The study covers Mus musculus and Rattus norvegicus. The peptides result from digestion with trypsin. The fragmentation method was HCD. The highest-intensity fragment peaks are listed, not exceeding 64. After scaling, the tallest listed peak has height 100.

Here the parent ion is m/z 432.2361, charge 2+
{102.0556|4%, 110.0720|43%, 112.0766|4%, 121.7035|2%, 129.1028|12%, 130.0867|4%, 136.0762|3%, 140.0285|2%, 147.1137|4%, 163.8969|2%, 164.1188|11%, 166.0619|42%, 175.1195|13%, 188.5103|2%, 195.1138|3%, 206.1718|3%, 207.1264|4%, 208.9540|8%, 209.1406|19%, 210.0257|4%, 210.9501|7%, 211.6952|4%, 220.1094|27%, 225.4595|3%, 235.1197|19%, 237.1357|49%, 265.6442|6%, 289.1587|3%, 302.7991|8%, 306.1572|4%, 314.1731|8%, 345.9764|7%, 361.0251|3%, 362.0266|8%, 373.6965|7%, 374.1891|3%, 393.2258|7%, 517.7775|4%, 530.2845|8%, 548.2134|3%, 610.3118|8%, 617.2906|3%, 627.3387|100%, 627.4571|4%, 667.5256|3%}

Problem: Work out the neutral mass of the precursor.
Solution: (m/z − 1.00728) × 2 = 862.458 Da.

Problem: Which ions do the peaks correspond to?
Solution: 110.0720 is H immonium | 175.1195 is y1 | 207.1264 is int HP-CO | 209.1406 is a2 | 235.1197 is int HP | 237.1357 is b2 | 265.6442 is y4++ | 306.1572 is int PHA | 314.1731 is y5++ | 374.1891 is y6-NH3++ | 393.2258 is y3 | 530.2845 is y4 | 610.3118 is y5-NH3 | 627.3387 is y5

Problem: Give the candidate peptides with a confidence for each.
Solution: VHPHAFR
Estimated confidence: strong
Also possible: n/a

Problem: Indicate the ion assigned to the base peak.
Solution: The signal at m/z 627.3387 is annotated y5: the last 5 residues (PHAFR), charge 1+.

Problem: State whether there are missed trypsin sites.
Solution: It has none.

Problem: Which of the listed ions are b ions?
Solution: b2.

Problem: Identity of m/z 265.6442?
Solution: m/z 265.6442 is assigned as y4++, that is, the last 4 residues (HAFR), charge 2+.